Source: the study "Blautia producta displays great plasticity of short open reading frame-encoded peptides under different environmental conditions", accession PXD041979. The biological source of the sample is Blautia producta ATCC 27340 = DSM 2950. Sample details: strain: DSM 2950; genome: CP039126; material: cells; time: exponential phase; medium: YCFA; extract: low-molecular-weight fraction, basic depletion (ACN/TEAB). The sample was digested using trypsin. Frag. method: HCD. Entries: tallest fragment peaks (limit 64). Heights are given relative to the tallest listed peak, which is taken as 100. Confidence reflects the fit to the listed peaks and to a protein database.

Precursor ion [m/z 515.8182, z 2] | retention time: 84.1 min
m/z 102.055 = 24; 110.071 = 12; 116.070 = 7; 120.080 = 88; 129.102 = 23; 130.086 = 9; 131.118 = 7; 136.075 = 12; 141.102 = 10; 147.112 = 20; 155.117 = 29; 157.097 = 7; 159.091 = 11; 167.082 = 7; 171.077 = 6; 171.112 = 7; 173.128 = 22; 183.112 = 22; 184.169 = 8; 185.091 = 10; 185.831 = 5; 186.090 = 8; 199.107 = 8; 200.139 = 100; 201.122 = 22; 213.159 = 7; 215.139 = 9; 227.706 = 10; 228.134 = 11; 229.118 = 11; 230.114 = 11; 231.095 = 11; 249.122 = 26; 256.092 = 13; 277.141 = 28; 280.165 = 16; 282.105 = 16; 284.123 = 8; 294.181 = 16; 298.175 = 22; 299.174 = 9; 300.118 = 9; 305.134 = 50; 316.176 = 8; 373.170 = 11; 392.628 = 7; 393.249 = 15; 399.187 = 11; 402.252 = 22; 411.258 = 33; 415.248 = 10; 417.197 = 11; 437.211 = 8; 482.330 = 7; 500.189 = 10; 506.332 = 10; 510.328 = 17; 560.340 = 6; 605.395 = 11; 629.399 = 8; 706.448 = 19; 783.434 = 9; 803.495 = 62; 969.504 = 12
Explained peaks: {"147.11": "y(1) +K", "294.18": "y(2) +F", "393.25": "y(3) +V", "506.33": "y(4) +L", "605.40": "y(5) +V", "706.45": "y(6) +T", "803.50": "y(7) +P", "402.25": "y(7)++", "228.13": "b(2) +NI", "129.10": "y(1)-H2O", "130.09": "y(1)-NH3", "200.14": "a(2)", "280.17": "internal-PTV-H2O", "298.18": "internal-PTV", "411.26": "internal-IPTV", "510.33": "internal-PTVLV", "120.08": "immonium F"}
Sequence: NIPTVLVFK 99%
PTMs: none | Chemical formula: C50H83N11O12 | Theoretical neutral mass: 1029.6223 Da | Precursor mass error: -0.4 ppm | Protein match: Thioredoxin (trxA, A0ABX6J4H9) | Position in protein: 72-80 | Neutral mass: 1029.622 Da | Specificity: one end was not made by the enzyme | Order taken from the database: N1-I2